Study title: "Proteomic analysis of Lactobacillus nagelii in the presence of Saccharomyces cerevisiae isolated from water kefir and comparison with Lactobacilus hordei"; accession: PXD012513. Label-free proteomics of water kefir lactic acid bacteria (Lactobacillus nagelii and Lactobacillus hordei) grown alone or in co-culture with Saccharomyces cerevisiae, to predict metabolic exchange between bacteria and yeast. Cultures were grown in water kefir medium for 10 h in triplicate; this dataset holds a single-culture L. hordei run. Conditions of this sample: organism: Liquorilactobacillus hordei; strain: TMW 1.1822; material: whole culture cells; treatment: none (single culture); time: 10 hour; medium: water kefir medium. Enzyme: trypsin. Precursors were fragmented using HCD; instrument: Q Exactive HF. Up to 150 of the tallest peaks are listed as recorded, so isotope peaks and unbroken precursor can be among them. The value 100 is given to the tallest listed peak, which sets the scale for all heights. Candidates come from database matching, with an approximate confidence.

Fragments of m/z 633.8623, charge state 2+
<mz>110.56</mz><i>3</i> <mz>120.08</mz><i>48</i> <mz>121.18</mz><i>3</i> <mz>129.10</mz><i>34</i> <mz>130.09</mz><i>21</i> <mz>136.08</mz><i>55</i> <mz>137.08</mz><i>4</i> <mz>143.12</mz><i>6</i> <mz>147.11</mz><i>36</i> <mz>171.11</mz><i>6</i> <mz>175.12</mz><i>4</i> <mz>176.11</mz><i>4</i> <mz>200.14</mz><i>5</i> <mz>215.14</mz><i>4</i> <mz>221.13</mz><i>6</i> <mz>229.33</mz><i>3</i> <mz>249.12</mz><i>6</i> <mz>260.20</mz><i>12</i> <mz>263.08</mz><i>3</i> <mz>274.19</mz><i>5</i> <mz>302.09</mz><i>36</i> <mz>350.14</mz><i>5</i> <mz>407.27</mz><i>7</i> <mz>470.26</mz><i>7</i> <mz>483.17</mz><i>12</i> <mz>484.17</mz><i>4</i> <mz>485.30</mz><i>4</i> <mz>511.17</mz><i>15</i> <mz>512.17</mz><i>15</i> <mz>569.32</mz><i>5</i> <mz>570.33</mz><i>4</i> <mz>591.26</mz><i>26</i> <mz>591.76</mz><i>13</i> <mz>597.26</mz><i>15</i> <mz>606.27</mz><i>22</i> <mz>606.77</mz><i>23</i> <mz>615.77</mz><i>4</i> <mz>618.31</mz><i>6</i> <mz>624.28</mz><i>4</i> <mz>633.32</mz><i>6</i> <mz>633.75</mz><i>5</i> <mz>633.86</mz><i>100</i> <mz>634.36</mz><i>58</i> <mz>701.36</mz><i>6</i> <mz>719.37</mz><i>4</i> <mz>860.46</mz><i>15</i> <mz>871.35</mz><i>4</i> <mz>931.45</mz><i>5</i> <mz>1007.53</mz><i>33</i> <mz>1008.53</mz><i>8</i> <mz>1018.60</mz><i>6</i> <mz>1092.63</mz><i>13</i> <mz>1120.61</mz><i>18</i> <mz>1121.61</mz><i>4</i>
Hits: {"FTVNRLEFIK": "90%"}
Matched intensity: 45%
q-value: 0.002
Source protein: Beta sliding clamp (BSQ49_00005, A0A3S6QR74)
Organism: Liquorilactobacillus hordei
Measured neutral mass: 1265.710 Da
Stretches of unproven order: F1-T2, V3-E7
Ions assigned: F immonium at 120.08 | y_1-H2O at 129.10 | y_1-NH3 at 130.09 | y_1 at 147.11 | a_2 at 221.13 | b_2 at 249.12 | y_2 at 260.20 | y_3 at 407.27 | prec^2 at 633.86 | b_7 at 860.46 | b_8 at 1007.53 | b_8+i at 1008.53 | y_8 at 1018.60 | b_9 at 1120.61 | b_9+i at 1121.61